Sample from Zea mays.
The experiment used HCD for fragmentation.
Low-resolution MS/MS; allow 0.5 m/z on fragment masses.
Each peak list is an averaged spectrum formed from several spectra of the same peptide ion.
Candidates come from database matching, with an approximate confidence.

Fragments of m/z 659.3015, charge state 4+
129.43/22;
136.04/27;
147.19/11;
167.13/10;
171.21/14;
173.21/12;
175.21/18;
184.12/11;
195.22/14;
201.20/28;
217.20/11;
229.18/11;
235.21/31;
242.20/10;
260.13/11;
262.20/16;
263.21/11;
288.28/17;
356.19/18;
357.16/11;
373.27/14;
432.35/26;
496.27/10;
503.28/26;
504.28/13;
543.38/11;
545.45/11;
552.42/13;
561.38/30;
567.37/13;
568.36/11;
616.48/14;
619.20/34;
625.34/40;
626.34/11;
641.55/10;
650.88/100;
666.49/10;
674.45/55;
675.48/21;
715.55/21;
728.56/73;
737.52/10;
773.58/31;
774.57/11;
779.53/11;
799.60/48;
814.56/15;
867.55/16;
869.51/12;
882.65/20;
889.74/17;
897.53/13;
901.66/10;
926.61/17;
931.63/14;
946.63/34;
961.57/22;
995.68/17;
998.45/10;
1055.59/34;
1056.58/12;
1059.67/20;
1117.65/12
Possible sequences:
1. GHDGEEPFEFKTDEDQVIEGLDK (very high, 99%)
Formula: C114H168N28O44
Theoretical neutral mass: 2633.1769 Da
Cleavages seen: 13 of 22
Order not shown by the fragments: G1-H2, D3-G4, P7-F8, F10-D15, G20-L21
Peak assignments: {"147.19": "y(1)", "167.13": "a(2)", "184.12": "b(4)²⁺", "195.22": "b(2)", "262.20": "y(2)", "432.35": "y(4)", "496.27": "b(5)", "543.38": "y(5)-H2O", "561.38": "y(5)", "625.34": "b(6)", "626.34": "b(6)+i", "674.45": "y(6)", "675.48": "y(6)+i", "773.58": "y(7)", "774.57": "y(7)+i", "867.55": "b(15)²⁺", "869.51": "b(8)", "901.66": "y(8)", "931.63": "b(16)²⁺", "998.45": "b(9)"}